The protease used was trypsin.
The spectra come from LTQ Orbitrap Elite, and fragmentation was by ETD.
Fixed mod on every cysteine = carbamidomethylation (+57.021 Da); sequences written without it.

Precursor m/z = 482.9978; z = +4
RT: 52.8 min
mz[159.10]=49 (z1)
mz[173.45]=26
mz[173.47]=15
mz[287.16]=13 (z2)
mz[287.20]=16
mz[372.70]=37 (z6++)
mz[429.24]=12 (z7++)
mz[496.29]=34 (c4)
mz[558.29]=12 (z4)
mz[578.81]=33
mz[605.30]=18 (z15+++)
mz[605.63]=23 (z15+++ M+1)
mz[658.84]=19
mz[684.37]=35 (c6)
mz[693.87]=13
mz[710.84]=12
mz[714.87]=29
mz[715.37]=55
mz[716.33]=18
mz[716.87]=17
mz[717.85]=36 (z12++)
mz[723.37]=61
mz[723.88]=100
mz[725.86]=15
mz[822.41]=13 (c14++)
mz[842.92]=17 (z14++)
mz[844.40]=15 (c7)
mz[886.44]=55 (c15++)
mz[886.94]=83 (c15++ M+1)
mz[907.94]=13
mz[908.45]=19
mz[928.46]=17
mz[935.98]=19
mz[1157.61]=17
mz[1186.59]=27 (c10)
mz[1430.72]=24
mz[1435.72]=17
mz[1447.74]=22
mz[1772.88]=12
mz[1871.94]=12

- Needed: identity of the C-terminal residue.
  Arginine, symbol R.

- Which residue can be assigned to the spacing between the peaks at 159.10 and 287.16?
  The gap equals 128.06 and corresponds to glutamine (Q), which has a residue mass of 128.06.

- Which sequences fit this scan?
  VELHSTCQTISVDRQR (0.99)

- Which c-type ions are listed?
  c4, c6, c7, c10, c14 and c15.